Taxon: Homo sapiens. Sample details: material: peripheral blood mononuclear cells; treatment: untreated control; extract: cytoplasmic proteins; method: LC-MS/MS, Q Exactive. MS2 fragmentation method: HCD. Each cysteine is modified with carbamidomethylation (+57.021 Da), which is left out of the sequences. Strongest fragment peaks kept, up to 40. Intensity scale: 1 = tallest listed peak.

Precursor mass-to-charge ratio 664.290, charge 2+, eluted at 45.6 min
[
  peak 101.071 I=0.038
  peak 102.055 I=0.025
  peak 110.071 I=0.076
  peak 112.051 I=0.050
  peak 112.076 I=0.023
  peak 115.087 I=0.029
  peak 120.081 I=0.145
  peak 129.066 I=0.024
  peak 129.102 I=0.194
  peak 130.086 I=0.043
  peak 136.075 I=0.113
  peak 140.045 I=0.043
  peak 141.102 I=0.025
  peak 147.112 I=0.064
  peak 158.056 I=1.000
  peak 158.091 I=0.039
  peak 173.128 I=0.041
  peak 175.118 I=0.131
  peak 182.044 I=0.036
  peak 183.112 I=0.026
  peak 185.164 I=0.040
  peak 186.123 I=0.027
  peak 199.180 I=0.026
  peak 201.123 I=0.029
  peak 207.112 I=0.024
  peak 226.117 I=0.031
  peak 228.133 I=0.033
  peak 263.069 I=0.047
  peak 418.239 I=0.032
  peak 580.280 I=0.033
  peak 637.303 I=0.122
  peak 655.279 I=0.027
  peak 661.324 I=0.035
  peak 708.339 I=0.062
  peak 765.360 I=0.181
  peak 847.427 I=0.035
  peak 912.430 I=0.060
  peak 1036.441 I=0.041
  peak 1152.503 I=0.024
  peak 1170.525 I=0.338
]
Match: (+43.01)-GGGGGSFGAGGGFGSR
Estimated confidence: 90%
Molecular formula: C54H78N20O20
Share of listed intensity explained: 66%
Bond coverage: 7 of 15
From protein: Keratin, type II cytoskeletal 1 (KRT1, P04264)
Location: 50-65
Protein's organism: Homo sapiens
Measured neutral mass: 1326.565 Da
Annotation: int. GA-CO 101.07, Imm-F 120.08, int. GA 129.07, b2-H2O+ 140.05, b2+ 158.06, y1-NH3+ 158.09, y1+ 175.12, y6+ 580.28, y7+ 637.30, parent-H2O++ 655.28, y8+ 708.34, y9+ 765.36, y10+ 912.43, y14+ 1170.53